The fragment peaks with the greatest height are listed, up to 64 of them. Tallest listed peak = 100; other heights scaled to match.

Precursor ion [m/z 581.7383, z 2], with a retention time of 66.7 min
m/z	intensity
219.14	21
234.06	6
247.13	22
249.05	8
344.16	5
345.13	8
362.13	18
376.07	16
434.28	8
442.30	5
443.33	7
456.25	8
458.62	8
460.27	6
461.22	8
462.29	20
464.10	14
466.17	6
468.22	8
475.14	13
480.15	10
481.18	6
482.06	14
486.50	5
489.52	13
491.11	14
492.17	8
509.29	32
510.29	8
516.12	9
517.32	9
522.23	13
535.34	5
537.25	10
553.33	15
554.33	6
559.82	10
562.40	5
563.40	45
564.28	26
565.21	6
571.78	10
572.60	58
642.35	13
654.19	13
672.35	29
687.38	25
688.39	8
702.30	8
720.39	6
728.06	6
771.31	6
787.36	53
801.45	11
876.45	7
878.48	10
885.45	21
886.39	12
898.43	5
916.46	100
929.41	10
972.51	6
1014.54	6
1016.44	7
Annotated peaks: y(2) +SK (234.06), y(3) +Q (362.13), y(4) +F (509.29), y(5) +Y (672.35), y(6) +D (787.36), y(7) +E (916.46), y(7)²⁺ (458.62), b(2) +DM (247.13), b(3) +E (376.07), b(4) +D (491.11), b(5) +Y (654.19), b(7) +FQ (929.41), b(8) +S (1016.44), y(3)-H2O (344.16), y(3)-NH3 (345.13), y(7)-H2O (898.43), a(2) (219.14), precursor-H2O²⁺ (572.60), y(4) M+1 (510.29)
Assignment: DMEDYFQSK - firm, 99%
PTMs: none | Calculated monoisotopic mass: 1161.4648 Da | Precursor error: -2.4 ppm | Matched intensity: 48% | Backbone bonds with an ion: 7 of 8 | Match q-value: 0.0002 | Stretches of unproven order: D1-M2

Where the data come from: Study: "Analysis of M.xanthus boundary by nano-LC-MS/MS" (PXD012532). The sample is from Myxococcus xanthus DK 1622. The sample: strain: DK1622; material: colony cells from interaction zone; medium: CTT agar (1.5%); pairing: wild type with wild type (non-boundary); genotype: wild type. Protein digestion was performed with trypsin. Instrument and fragmentation method: LTQ Orbitrap Velos, CID. Fragments were measured at unit resolution, so match them within 0.5 m/z.